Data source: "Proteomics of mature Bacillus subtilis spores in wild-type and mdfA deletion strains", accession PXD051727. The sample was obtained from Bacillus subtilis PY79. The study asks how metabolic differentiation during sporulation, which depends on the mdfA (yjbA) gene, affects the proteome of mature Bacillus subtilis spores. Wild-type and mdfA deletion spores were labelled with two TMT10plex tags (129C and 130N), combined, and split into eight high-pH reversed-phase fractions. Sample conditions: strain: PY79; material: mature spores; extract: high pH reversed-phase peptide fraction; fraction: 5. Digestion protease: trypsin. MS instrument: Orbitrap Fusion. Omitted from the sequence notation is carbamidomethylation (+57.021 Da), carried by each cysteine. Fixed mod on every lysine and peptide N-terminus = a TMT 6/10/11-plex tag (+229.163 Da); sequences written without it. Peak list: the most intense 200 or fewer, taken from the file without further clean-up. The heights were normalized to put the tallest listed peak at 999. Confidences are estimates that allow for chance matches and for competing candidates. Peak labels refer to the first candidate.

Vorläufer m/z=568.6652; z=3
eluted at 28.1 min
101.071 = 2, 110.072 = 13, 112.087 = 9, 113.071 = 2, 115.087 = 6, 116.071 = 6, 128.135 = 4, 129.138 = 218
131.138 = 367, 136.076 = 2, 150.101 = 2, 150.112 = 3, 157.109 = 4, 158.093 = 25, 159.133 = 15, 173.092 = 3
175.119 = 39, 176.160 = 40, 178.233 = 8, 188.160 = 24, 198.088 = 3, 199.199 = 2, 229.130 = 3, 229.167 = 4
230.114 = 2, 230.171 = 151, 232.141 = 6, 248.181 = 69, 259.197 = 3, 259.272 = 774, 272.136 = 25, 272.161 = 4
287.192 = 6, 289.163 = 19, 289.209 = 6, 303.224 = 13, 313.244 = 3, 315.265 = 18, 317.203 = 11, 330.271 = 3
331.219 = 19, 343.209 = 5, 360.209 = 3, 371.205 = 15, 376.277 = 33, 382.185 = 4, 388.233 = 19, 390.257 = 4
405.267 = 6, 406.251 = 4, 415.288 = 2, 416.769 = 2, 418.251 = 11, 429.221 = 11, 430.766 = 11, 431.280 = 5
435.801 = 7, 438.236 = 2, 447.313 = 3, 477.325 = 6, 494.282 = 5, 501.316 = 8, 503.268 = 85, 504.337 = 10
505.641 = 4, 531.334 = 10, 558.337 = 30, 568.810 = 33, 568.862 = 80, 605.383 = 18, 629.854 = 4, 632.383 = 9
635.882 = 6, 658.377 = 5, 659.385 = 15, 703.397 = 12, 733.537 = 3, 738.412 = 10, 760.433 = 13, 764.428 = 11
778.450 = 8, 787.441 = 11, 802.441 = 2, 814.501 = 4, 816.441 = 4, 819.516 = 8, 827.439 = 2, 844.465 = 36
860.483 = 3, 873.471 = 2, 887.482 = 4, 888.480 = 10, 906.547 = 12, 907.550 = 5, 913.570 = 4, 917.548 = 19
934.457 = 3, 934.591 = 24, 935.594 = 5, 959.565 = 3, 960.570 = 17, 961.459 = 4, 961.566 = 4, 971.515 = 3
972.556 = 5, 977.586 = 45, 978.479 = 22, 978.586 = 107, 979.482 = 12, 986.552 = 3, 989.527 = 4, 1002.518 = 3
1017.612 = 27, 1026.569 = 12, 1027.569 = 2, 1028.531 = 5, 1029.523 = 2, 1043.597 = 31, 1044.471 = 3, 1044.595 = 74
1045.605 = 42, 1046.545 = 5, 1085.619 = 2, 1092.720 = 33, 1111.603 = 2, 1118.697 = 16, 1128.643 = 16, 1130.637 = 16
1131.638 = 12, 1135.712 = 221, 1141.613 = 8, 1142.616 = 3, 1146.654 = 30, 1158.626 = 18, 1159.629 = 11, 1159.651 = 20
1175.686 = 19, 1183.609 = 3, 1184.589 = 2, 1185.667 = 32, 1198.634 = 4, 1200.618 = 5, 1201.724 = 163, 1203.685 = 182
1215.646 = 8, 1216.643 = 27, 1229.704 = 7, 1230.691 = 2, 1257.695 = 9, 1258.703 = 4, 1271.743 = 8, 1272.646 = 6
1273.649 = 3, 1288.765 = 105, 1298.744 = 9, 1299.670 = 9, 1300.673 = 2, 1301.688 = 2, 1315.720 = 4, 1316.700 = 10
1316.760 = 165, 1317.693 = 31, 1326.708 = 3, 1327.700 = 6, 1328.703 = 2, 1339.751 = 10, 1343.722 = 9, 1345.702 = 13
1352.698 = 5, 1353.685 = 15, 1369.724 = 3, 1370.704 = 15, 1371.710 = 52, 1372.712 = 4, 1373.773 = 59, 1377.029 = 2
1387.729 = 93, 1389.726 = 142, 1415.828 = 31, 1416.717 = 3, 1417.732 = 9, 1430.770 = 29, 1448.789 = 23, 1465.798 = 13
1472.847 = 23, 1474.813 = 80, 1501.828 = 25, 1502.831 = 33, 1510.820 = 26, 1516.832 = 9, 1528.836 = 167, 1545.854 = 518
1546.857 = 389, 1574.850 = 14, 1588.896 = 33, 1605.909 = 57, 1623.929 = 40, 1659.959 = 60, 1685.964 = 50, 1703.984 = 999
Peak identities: 175.119 y1; 232.141 y2; 289.163 y3; 501.316 y5; 558.337 y6; 659.385 y7; 787.441 y8; 844.465 y9; 1201.724 y10; 1373.773 y12; 331.219 b1; 503.268 b3; 430.766 b4^2; 917.548 b5; 1146.654 b7; 1203.685 b8; 1316.760 b9; 1415.828 b10; 1472.847 b11; 157.109 y1-H2O; 158.093 y1-NH3; 272.136 y3-NH3; 371.205 y4-NH3; 827.439 y9-NH3; 1128.643 b7-H2O; 1185.667 b8-H2O; 1298.744 b9-H2O; 303.224 a1; 1175.686 a8; 1288.765 a9; 1703.984 p; 101.071 immonium Q; 112.087 immonium R-NH3; 230.171 tag ion; 128.135 reporter; 129.138 reporter; 131.138 reporter
Plausible peptides:
* TGDKGQTGLVGGR, confident
Elemental formula: C66[13C]8H128N20[15N]2O23; Calculated monoisotopic mass: 1702.9732 Da; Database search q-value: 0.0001